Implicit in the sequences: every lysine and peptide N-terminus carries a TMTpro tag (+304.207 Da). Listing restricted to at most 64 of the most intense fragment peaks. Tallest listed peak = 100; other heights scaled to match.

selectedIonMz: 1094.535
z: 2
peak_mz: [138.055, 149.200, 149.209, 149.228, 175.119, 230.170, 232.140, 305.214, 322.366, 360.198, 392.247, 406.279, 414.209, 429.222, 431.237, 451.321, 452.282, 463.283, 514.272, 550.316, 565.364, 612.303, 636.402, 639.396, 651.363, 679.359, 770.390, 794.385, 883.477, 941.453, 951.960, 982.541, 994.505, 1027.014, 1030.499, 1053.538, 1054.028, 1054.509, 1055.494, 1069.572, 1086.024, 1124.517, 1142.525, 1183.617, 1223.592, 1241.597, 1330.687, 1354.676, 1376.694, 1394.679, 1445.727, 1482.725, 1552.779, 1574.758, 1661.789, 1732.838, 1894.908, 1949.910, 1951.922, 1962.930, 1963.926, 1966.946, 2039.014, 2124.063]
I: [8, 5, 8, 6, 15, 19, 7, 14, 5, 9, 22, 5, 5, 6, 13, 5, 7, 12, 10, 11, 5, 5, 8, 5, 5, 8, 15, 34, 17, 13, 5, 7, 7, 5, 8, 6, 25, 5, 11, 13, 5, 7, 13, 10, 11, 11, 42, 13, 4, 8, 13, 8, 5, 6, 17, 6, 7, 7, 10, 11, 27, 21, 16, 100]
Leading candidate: SASEDFNSVIQQM[Oxidation]AQGR, 0.99
Modified residues: oxidation on M13; Calculated mass: 2187.0551 Da; Matched intensity: 50%; Bonds covered: 15 of 16; Protein's organism: Mus musculus; Precursor neutral mass: 2187.055 Da; Stretches of unproven order: Q12-M13
Peak annotations: 175.12 = y1 | 232.14 = y2 | 305.21 = tag ion | 360.20 = y3 | 392.25 = b1 | 414.21 = y4-NH3 | 431.24 = y4 | 463.28 = b2 | 514.27 = y5-CH4SO | 550.32 = b3 | 651.36 = a4 | 679.36 = b4 | 770.39 = y7-CH4SO | 794.39 = b5 | 883.48 = y8-CH4SO | 941.45 = b6 | 982.54 = y9-CH4SO | 1055.49 = b7 | 1069.57 = y10-CH4SO | 1086.02 = parent-NH3++ | 1124.52 = b8-H2O | 1142.53 = b8 | 1183.62 = y11-CH4SO | 1223.59 = b9-H2O | 1241.60 = b9 | 1330.69 = y12-CH4SO | 1354.68 = b10 | 1394.68 = y12 | 1482.73 = b11 | 1574.76 = y14-CH4SO | 1661.79 = y15-CH4SO

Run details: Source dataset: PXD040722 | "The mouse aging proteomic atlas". This sample is of Mus musculus origin. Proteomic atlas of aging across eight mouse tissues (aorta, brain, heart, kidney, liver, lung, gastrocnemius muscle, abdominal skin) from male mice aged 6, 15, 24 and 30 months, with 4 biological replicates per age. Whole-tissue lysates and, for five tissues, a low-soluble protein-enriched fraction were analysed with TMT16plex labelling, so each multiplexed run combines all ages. Recorded for this sample: strain: C57BL/6J; genotype: wild type; mixed in run: ages 6, 15, 24 and 30 months. For digestion, trypsin was used. Analysis was carried out on Orbitrap Fusion Lumos.